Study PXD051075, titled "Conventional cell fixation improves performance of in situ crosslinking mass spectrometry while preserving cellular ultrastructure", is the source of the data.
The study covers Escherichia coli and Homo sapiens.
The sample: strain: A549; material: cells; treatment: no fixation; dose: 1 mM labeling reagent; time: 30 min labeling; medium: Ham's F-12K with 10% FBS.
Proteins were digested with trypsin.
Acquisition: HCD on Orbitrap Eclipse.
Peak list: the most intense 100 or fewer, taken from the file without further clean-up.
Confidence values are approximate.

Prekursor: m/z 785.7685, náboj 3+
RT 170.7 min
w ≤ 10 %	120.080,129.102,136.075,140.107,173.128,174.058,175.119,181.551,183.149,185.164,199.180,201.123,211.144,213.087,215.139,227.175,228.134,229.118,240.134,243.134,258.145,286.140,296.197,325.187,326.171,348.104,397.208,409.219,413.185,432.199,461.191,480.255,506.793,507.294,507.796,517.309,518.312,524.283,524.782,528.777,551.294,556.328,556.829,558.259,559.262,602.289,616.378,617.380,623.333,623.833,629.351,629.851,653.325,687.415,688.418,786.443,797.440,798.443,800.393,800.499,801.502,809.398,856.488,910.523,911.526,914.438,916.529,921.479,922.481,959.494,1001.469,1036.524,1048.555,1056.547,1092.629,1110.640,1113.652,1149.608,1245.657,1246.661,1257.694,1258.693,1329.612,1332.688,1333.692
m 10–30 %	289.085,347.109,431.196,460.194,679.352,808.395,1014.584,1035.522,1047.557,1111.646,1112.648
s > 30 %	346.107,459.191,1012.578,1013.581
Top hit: IIAK[Propionyl]GEELLSPLNLEQAAYAR
Assignment confidence: 65%
Precursor neutral mass: 2354.284 Da
Labelled peaks: 175.119 (y1), 409.219 (y3), 480.255 (y4), 551.294 (y5), 679.352 (y6), 808.395 (y7), 921.479 (y8), 1035.522 (y9), 1245.657 (y11), 623.333 (y11^2), 1332.688 (y12), 227.175 (b2), 797.440 (b7), 910.523 (b8), 1110.640 (b10), 1056.547 (y19-17^2), 1092.629 (b10-18), 199.180 (a2), 136.075 (imm Y), 623.833 (y11^2 M+1), 798.443 (b7 M+1), 809.398 (y7 M+1), 911.526 (b8 M+1), 922.481 (y8 M+1), 1036.524 (y9 M+1), 1246.661 (y11 M+1), 1333.692 (y12 M+1)